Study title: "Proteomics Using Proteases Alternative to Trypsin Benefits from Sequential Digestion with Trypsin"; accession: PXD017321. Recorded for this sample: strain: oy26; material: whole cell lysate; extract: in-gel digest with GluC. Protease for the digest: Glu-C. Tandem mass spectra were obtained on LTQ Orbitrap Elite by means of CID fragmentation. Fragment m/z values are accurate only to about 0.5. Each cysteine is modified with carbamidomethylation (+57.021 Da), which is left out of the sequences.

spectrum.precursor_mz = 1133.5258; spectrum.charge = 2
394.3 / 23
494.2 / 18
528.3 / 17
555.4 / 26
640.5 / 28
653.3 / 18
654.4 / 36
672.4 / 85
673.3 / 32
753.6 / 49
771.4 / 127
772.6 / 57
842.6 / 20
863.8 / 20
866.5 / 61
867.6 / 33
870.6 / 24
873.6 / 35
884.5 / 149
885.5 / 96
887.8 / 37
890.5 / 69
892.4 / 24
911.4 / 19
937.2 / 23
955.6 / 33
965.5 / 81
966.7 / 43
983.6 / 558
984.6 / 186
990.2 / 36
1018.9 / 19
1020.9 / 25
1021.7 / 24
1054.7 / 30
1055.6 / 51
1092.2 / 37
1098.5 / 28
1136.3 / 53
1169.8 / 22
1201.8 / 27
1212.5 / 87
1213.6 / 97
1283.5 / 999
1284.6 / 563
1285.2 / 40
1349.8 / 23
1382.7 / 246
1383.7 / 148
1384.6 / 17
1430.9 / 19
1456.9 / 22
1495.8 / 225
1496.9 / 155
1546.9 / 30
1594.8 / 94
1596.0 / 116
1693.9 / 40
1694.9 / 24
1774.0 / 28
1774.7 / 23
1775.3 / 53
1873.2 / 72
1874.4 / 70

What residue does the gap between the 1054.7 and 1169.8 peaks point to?
The gap is 115.1, which matches aspartate (D), residue mass 115.0.

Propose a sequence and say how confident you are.
SQEDLVVLVADNFDDIVMDE
Reliability: 99%
Alternatives: -

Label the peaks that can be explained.
y3+: 394.3
y10+: 1212.5
y11+: 1283.5
y12+: 1382.7
y13+: 1495.8
y14+: 1594.8
y15+: 1693.9
b6+: 672.4
b7+: 771.4
b8+: 884.5
b9+: 983.6
b10+: 1054.7
b11+: 1169.8
b13+: 1430.9
b16+: 1774.0
b17+: 1873.2
b5-H2O+: 555.4
b6-H2O+: 654.4
b7-H2O+: 753.6
b8-H2O+: 866.5
b9-H2O+: 965.5
a9+: 955.6
b6+ iso1: 673.3
b7+ iso1: 772.6
b8+ iso1: 885.5
b9+ iso1: 984.6
y11+ iso1: 1284.6
y12+ iso1: 1383.7
y13+ iso1: 1496.9
y15+ iso1: 1694.9

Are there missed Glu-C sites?
Yes: after E3 (1 in all).

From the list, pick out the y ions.
y3, y10, y11, y12, y13, y14 and y15.

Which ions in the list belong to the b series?
b6, b7, b8, b9, b10, b11, b13, b16 and b17.